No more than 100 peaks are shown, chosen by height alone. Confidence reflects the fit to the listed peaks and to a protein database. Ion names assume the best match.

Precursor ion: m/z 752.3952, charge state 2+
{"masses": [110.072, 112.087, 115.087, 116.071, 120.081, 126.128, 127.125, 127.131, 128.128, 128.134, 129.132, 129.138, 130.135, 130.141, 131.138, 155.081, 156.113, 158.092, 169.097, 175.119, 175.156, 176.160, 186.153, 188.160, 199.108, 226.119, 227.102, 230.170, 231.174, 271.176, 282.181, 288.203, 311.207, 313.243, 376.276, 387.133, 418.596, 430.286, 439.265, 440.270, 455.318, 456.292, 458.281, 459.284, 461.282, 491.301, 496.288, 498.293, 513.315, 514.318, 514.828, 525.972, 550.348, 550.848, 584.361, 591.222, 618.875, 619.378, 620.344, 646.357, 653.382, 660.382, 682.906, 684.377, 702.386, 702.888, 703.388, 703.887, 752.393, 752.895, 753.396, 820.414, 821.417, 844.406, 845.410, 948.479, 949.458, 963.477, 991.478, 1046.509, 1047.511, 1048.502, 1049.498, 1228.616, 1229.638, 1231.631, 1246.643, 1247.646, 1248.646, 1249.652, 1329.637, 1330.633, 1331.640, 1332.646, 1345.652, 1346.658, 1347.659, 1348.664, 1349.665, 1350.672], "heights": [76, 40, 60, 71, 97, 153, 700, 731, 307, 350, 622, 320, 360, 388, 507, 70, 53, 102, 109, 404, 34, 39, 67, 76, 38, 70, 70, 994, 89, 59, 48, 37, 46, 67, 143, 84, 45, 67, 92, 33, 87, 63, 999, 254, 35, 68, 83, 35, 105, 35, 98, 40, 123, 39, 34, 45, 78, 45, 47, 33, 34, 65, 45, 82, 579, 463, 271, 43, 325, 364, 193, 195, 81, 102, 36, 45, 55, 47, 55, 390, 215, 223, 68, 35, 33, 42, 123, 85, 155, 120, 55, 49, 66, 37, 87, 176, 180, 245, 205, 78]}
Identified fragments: 458.281 [b1], 230.170 [cleaved tag], 127.131 [tag reporter], 127.125 [tag reporter], 129.132 [tag reporter], 131.138 [tag reporter], 175.119 [y1], 1046.509 [y9], 130.141 [tag reporter], 752.895 [parent^2+ isotope], 130.135 [tag reporter], 128.134 [tag reporter], 752.393 [parent^2+], 129.138 [tag reporter], 128.128 [tag reporter], 459.284 [b1 isotope], 1048.502 [b6], 1047.511 [y9 isotope], 820.414 [y7], 753.396 [parent^2+ 2nd isotope], 126.128 [tag reporter], 513.315 [y5], 158.092 [y1-17], 844.406 [b4], 120.081 [Imm-F], 439.265 [y4-17], 231.174 [cleaved tag isotope], 387.133 [PEC[+57.0215] internal], 496.288 [y5-17], 684.377 [b3], 821.417 [y7 isotope], 226.119 [GPA internal], 1049.498 [b6 isotope], 430.286 [a1], 660.382 [y6], 456.292 [y4], 271.176 [y2-17], 949.458 [y8], 991.478 [b5], 282.181 [PAL internal], 963.477 [a5], 591.222 [PEC[+57.0215]FG internal], 112.087 [Imm-R-17], 288.203 [y2], 845.410 [b4 isotope], 514.318 [y5 isotope], 440.270 [y4-17 isotope]
Peptide: [+229.1629]-K[+100.0160]PEC[+57.0215]FGPALR (90%)
Molecular formula: C64[13C]4H107N16[15N]O19S
Calculated mass: 1502.7754 Da
Intensity explained: 68%
Source protein: Ryanodine receptor 1 (Ryr1, E9PZQ0)
Position in protein: 2361-2370

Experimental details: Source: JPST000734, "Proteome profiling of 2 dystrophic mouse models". Source organism: Mus musculus. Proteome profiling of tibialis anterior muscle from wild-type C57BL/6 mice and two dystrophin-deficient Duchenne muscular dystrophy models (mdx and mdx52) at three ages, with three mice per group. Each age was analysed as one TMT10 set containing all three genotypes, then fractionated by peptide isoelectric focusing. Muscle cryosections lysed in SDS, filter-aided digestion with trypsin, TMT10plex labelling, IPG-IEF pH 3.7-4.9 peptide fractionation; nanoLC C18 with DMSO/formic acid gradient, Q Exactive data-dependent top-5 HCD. Recorded for this sample: strain: C57BL/6 background; material: tibialis anterior muscle; health: mixed: healthy and Duchenne muscular dystrophy models; multiplexed genotypes: wild type, mdx, mdx52 (3 mice each); fraction: IEF fraction 51. Protein digestion was performed with trypsin. Fragmentation by HCD; spectra measured on Q Exactive.